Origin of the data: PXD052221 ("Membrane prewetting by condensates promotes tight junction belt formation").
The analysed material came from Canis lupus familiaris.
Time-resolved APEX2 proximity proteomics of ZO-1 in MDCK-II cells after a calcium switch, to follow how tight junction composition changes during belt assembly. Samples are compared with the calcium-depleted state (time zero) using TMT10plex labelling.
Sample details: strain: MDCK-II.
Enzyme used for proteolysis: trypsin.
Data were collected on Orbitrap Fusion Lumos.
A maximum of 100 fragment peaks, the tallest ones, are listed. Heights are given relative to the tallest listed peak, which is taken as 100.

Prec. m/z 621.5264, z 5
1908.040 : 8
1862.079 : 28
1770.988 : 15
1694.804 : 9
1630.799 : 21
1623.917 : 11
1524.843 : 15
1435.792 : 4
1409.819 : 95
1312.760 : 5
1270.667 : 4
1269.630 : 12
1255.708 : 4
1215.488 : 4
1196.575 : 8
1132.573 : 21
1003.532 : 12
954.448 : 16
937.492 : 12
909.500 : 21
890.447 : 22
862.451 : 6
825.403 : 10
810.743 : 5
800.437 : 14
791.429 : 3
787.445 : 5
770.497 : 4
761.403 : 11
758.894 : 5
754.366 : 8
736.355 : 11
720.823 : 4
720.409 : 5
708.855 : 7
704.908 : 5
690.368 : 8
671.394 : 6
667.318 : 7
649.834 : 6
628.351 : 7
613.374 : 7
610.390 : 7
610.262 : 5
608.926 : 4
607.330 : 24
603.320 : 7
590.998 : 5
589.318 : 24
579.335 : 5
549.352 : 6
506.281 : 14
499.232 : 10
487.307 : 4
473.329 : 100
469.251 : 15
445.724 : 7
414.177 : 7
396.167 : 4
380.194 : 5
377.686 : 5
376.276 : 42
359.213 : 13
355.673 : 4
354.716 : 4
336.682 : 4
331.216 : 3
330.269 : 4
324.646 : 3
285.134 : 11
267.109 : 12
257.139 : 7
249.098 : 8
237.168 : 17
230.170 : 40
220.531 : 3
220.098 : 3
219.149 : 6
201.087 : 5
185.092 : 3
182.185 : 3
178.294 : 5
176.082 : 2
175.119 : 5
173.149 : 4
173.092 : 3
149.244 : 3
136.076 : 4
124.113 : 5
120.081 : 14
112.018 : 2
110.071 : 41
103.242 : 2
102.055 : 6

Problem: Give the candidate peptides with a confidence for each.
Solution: (tmt)-EFTM(ox)AEIEHFVDPSEK(tmt)EHPK(tmt) (confident, 99%)

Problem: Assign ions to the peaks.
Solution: y1 at 376.276; y2 at 473.329; y2++ at 237.168; y3 at 610.390; y6++ at 613.374; y7 at 1312.760; y8 at 1409.819; y9 at 1524.843; y10 at 1623.917; y11 at 1770.988; y11+++ at 590.998; y12 at 1908.040; b1 at 359.213; b2 at 506.281; b3 at 607.330; b4 at 754.366; b5 at 825.403; b6 at 954.448; b8 at 1196.575; b9++ at 667.318; b12 at 1694.804; b3-H2O at 589.318; b4-CH4SO at 690.368; b4-H2O at 736.355; b5-CH4SO at 761.403; b6-CH4SO at 890.447; b7-CH4SO at 1003.532; b8-CH4SO at 1132.573; b9-CH4SO at 1269.630; b12-CH4SO at 1630.799; a1 at 331.216; a3 at 579.335; internal-AE-CO at 173.092; internal-PS at 185.092; internal-AE at 201.087; internal-EH-H2O at 249.098; internal-HF-CO at 257.139; internal-EH at 267.109; internal-HF at 285.134; internal-IEH at 380.194; internal-EHF-H2O at 396.167; internal-EHF at 414.177; internal-EK(tmt) at 487.307; internal-HFVD at 499.232; internal-PSEK(tmt) at 671.394; internal-PSEK(tmt)E at 800.437; internal-PSEK(tmt)EH at 937.492; imm(E) at 102.055; imm(H) at 110.071; imm(F) at 120.081; intact tag at 230.170

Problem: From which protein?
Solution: Glycine--tRNA ligase (GARS1, A0A8C0MSY5), residues 395 to 414.

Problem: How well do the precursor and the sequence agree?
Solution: Error +0.5 ppm vs. calculated m/z 621.5261.

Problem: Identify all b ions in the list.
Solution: b1, b2, b3, b4, b5, b6, b8, b9 and b12.

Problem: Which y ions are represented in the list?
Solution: y1, y2, y3, y6, y7, y8, y9, y10, y11 and y12.